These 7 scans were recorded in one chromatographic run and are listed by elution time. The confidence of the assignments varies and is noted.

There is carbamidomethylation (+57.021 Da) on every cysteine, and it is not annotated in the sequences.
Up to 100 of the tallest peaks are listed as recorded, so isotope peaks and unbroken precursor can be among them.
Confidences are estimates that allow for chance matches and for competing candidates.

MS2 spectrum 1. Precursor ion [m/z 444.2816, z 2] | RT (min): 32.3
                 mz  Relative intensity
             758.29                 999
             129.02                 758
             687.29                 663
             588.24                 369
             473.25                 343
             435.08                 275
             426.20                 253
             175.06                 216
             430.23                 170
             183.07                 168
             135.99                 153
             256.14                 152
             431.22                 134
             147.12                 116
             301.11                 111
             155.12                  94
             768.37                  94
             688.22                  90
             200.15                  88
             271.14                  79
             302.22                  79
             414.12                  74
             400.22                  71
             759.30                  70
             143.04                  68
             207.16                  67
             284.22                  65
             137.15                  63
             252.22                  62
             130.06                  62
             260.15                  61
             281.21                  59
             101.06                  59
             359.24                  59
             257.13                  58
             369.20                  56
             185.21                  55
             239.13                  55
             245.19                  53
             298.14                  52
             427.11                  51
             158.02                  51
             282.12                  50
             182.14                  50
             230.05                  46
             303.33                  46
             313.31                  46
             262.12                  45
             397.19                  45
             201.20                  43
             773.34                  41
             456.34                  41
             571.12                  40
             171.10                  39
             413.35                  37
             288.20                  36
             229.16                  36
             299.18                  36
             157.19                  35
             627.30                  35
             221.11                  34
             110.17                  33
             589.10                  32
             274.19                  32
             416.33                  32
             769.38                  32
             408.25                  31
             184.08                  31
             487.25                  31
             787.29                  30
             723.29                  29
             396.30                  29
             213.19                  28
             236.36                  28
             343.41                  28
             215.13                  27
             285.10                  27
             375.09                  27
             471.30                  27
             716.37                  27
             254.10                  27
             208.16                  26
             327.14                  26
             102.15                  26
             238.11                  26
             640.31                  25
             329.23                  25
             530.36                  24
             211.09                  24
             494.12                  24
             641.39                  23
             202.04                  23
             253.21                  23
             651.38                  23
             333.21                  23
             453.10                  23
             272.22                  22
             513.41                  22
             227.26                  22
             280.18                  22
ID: AKISLLDK, probability 0.60; none of these, probability 0.40
Interpreted peaks: 147.12 is y1, 262.12 is y2, 200.15 is b2, 313.31 is b3, 400.22 is b4, 513.41 is b5, 129.02 is y1-H2O, 182.14 is b2-H2O, 183.07 is b2-NH3, 435.08 is precursor-H2O(2+)

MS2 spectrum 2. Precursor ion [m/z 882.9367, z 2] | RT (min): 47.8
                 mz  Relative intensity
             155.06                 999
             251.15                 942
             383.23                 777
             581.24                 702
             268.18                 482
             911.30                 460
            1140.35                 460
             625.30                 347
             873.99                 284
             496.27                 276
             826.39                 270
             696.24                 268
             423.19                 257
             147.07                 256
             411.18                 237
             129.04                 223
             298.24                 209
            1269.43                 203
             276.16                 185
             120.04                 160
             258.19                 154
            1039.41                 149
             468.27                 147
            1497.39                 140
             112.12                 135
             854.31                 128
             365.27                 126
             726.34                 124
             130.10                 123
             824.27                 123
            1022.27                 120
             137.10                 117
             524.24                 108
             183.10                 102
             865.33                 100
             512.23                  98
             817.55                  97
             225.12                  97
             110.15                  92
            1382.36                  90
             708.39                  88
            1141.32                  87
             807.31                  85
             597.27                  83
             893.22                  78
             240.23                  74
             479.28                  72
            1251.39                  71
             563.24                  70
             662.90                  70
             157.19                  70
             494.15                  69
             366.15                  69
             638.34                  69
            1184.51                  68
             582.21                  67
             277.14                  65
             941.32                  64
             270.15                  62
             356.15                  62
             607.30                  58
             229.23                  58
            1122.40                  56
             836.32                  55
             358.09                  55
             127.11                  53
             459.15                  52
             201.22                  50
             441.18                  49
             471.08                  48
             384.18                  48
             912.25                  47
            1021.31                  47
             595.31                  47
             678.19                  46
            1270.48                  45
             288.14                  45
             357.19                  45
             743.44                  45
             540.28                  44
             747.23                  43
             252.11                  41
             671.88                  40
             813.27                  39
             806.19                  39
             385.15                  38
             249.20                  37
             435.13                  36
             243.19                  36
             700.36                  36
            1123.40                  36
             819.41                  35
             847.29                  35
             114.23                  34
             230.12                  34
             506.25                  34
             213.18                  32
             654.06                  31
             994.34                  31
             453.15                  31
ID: VCPHSYLHGHALVM(+15.99)K, probability 0.90
Interpreted peaks: 147.07 is y1, 506.25 is y4, 1184.51 is y10, 494.15 is b4, 581.24 is b5, 994.34 is b8, 129.04 is y1-H2O, 276.16 is y2-H2O, 563.24 is b5-H2O, 726.34 is b6-H2O, 696.24 is y6-H2O or y12-H2O(2+), 873.99 is precursor-H2O(2+), 110.15 is imm(H), 582.21 is b5 isotope

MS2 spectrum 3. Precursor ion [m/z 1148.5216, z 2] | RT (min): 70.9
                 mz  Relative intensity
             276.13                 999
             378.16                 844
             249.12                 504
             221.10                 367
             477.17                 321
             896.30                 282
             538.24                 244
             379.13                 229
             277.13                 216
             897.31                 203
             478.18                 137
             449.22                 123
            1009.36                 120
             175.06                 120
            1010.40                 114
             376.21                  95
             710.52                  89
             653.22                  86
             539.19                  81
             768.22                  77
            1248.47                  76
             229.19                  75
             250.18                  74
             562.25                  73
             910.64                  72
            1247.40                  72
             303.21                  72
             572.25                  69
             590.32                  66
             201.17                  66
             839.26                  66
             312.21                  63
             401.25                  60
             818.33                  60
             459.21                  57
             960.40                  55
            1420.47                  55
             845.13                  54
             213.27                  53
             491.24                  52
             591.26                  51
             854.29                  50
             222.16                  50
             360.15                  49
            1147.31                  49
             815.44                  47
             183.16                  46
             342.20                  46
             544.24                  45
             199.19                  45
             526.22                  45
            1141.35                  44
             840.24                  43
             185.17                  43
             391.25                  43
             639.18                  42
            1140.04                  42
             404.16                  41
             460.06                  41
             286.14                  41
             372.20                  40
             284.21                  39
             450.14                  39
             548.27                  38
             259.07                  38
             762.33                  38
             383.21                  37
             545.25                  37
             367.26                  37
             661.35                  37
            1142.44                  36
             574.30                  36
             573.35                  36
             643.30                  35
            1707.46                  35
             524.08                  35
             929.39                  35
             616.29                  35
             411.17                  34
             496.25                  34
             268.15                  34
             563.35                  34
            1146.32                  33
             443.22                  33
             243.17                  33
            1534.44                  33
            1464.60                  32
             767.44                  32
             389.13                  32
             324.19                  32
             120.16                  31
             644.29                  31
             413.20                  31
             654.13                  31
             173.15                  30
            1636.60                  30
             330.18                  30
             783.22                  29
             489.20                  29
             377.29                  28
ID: TFEVLATNGDTHLGGEDFDTR with an M+1 precursor, probability 0.90
Interpreted peaks: 175.06 is y1, 276.13 is y2, 391.25 is y3, 538.24 is y4, 653.22 is y5, 839.26 is y7, 896.30 is y8, 1009.36 is y9, 710.52 is y13(2+), 249.12 is b2, 378.16 is b3, 477.17 is b4, 590.32 is b5, 661.35 is b6, 762.33 is b7, 259.07 is y2-NH3, 360.15 is b3-H2O, 459.21 is b4-H2O, 572.25 is b5-H2O, 643.30 is b6-H2O, 221.10 is a2, 449.22 is a4, 562.25 is a5, 120.16 is imm(F), 379.13 is b3 isotope, 478.18 is b4 isotope, 539.19 is y4 isotope, 654.13 is y5 isotope, 840.24 is y7 isotope, 897.31 is y8 isotope

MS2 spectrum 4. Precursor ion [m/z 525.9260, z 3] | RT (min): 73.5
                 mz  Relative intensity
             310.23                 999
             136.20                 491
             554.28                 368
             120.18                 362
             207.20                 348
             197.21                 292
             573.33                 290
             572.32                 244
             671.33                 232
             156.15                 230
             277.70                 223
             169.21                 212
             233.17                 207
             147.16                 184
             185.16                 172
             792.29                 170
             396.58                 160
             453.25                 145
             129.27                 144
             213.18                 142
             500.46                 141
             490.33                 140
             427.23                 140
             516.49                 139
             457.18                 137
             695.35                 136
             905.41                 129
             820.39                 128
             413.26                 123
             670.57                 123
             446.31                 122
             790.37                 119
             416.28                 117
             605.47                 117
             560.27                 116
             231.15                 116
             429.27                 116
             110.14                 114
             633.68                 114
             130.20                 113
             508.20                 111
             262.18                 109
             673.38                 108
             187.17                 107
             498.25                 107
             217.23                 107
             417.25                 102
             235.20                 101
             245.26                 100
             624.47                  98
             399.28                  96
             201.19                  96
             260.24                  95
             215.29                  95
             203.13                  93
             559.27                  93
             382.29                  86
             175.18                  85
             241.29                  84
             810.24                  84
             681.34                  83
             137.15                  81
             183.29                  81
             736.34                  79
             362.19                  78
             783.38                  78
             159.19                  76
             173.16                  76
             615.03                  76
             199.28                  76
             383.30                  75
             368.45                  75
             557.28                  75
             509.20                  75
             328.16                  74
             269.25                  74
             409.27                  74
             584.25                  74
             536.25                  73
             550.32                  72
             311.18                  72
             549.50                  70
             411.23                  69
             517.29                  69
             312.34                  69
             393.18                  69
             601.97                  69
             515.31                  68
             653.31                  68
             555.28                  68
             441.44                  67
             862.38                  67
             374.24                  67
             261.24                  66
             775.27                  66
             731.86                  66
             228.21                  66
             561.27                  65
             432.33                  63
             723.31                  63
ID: QGITCYSLVPFPGH, probability 0.99
Interpreted peaks: 156.15 is y1, 213.18 is y2, 310.23 is y3, 457.18 is y4, 554.28 is y5, 653.31 is y6, 427.23 is y8(2+), 560.27 is b5, 723.31 is b6, 382.29 is b4-H2O, 110.14 is imm(H), 120.18 is imm(F), 136.20 is imm(Y), 555.28 is y5 isotope

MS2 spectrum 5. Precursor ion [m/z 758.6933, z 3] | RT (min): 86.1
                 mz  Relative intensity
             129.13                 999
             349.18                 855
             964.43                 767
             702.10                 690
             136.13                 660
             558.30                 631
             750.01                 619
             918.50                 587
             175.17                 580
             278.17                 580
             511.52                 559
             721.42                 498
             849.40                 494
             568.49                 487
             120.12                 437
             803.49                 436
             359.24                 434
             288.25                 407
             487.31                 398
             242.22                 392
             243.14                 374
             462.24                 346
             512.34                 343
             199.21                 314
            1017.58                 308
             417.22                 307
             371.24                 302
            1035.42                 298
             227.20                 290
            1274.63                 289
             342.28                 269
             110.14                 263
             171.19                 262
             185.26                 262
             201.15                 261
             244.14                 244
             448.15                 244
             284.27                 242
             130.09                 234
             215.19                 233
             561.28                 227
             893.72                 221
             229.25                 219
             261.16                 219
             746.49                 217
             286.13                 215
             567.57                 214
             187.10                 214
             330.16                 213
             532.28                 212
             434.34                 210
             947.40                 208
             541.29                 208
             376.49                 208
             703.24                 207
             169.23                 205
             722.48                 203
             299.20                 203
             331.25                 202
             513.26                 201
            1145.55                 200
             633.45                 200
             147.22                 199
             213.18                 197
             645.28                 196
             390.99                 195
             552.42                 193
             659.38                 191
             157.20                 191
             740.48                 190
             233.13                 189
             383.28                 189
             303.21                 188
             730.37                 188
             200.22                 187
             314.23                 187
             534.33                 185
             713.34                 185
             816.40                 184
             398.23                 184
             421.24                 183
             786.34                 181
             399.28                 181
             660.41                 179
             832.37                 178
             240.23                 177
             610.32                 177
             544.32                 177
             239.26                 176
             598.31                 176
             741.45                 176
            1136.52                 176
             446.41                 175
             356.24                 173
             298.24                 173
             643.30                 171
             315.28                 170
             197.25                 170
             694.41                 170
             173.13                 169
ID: YNAIVNQMGM(+15.99)TADQYAQALR, probability 0.50; YNAIVNQM(+15.99)GMTADQYAQALR, probability 0.50
Interpreted peaks (top candidate): 175.17 is y1, 288.25 is y2, 359.24 is y3, 487.31 is y4, 558.30 is y5, 721.42 is y6, 849.40 is y7, 964.43 is y8, 1035.42 is y9, 1136.52 is y10, 278.17 is b2, 349.18 is b3, 462.24 is b4, 561.28 is b5, 803.49 is b7, 713.34 is b13(2+), 541.29 is y5-NH3, 544.32 is b5-NH3, 136.13 is imm(Y), 722.48 is y6 isotope

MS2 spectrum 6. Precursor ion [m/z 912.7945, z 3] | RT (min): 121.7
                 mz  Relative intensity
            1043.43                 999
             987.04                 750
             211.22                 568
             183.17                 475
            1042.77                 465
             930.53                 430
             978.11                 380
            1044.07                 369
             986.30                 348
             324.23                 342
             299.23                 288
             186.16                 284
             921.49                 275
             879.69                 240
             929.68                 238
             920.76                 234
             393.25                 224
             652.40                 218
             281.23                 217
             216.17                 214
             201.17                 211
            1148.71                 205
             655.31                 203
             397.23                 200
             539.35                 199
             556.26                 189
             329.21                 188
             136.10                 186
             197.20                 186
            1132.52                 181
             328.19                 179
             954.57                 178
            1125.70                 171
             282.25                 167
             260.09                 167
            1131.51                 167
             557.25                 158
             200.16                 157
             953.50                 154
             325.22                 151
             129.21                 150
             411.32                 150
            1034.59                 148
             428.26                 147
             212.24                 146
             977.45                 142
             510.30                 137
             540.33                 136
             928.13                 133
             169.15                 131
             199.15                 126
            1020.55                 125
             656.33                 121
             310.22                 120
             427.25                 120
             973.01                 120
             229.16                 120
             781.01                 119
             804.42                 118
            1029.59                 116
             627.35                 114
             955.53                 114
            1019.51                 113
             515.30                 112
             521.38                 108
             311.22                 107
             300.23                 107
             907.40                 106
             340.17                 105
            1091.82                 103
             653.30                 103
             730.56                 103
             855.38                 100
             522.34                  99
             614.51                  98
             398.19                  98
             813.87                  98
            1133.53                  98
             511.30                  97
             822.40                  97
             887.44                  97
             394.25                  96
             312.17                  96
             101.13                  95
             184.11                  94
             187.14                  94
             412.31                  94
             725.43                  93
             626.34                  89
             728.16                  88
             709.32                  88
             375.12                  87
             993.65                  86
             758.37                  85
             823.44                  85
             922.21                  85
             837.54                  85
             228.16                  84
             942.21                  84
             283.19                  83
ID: unassigned

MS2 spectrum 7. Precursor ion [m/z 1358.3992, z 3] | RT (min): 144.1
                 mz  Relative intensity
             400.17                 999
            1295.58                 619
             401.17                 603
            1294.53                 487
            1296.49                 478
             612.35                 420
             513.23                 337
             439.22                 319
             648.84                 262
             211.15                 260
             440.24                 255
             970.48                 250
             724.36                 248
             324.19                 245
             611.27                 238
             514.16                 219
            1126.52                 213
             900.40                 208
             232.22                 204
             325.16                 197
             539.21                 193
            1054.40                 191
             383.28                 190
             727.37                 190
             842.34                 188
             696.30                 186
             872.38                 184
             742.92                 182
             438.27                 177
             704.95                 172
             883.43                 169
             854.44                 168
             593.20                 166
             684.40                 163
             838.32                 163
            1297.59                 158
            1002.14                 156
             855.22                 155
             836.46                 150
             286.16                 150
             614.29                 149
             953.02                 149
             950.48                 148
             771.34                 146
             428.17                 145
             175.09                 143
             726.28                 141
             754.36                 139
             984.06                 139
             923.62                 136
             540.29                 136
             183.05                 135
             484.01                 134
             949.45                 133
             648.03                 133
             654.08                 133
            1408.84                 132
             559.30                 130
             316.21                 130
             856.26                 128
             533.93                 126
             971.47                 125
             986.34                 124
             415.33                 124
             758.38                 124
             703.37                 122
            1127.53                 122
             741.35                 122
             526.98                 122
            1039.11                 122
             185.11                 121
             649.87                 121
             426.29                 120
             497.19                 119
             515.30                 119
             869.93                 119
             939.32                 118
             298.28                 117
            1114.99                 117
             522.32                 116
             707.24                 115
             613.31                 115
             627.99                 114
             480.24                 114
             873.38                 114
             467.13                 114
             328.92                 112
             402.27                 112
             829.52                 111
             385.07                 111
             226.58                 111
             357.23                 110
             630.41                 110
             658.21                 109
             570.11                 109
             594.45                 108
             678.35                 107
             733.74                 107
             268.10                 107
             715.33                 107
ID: ITALGDTVTIQALSDNGASLLPLLDTALPAGVENDVLPAGR with an M+1 precursor, probability 0.90
Interpreted peaks: 175.09 is y1, 232.22 is y2, 400.17 is y4, 513.23 is y5, 612.35 is y6, 727.37 is y7, 970.48 is y9, 1126.52 is y11, 1294.53 is y13, 286.16 is b3, 771.34 is b8, 872.38 is b9, 268.10 is b3-H2O, 438.27 is b5-H2O, 854.44 is b9-H2O, 613.31 is y6 isotope, 873.38 is b9 isotope, 1127.53 is y11 isotope

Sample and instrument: Cleaved with trypsin. MS/MS acquired on Orbitrap Fusion Lumos. Low-resolution MS/MS; allow 0.5 m/z on fragment masses.